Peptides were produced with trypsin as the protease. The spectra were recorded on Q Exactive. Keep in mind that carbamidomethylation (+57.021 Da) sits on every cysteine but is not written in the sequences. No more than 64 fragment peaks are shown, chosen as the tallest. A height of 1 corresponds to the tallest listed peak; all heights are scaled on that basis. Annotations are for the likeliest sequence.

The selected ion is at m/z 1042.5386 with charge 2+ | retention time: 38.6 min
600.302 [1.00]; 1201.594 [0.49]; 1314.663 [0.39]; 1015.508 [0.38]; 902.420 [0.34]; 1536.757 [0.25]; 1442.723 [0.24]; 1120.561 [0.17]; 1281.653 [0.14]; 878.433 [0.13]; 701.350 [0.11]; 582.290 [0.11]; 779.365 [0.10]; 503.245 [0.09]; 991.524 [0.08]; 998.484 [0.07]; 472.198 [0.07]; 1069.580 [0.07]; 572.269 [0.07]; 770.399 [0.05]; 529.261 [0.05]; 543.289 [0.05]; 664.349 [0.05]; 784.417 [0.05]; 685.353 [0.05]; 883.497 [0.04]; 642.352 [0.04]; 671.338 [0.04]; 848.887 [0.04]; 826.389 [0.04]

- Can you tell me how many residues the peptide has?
  19 amino acid residues.

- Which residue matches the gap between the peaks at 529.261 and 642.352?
  The gap is 113.091, which matches leucine or isoleucine (L/I), residue mass 113.084.

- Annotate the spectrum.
  503.245 (y5) | 529.261 (b5) | 582.290 (y6-H2O) | 600.302 (y6) | 642.352 (b6) | 701.350 (y7) | 770.399 (b7) | 883.497 (b8) | 902.420 (y9) | 998.484 (y10-NH3) | 1015.508 (y10) | 1069.580 (b9) | 1201.594 (y11) | 1314.663 (y12) | 1442.723 (y13)

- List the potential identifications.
  * VVSQDLQLWLSNTPPSDGK - secure